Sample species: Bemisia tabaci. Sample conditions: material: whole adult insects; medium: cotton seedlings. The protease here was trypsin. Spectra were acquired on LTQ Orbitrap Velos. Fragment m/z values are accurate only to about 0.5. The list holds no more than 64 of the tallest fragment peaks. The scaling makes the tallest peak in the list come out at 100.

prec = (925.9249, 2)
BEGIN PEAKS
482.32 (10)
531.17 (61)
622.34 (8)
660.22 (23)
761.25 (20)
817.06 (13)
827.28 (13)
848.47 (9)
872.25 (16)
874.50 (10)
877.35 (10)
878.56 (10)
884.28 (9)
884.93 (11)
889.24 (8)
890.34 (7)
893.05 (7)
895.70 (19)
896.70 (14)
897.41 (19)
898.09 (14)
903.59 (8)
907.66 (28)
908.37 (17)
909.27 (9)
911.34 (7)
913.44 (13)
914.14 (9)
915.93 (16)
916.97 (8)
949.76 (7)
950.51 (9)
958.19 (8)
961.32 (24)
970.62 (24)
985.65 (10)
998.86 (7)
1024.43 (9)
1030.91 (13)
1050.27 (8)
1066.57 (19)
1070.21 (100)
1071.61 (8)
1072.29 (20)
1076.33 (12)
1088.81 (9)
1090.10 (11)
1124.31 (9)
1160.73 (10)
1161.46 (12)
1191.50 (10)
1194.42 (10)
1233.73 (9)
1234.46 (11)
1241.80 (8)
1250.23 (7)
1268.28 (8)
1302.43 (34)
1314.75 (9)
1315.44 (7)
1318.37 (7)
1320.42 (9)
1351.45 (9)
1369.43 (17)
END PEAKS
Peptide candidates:
  [Gln->pyro-Glu]-QGDVVTGSYSLTEPDGSR (prob. 90%)
Elemental formula: C77H119N21O32; Calculated monoisotopic mass: 1849.8330 Da; Mass error: +1.2 ppm; Share of listed intensity explained: 27%; Bonds covered: 6 of 17; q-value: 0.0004; Source protein: Cuticle protein (BEMITA_LOCUS4224, A0A9P0CC31); Order not fixed by the main ion series: Q1-V5, T6-S8, S10-L11, P14-R18
Annotation:
531.17	y5
622.34	b7-18
660.22	y6
761.25	y7
872.25	b9-18
890.34	b9
961.32	y9
1124.31	y10
1191.50	b12
1194.42	y11-17
1302.43	b13-18
1320.42	b13
1369.43	y13